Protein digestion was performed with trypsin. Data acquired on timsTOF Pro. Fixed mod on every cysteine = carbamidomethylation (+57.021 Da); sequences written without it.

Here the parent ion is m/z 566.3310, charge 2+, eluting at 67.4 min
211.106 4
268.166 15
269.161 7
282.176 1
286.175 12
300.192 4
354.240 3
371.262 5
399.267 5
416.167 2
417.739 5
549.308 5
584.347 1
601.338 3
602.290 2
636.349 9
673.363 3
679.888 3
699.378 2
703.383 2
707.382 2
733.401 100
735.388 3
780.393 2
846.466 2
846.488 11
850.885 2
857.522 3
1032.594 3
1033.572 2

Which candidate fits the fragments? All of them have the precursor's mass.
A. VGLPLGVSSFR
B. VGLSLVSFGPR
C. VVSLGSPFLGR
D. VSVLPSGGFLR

D, namely VSVLPSGGFLR.

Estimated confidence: secure
Annotation: y5 (549.308) | y6 (636.349) | y7 (733.401) | y8 (846.488) | y10 (1032.594) | b3 (286.175) | b4 (399.267) | b3-H2O (268.166) | internal SVL (300.192)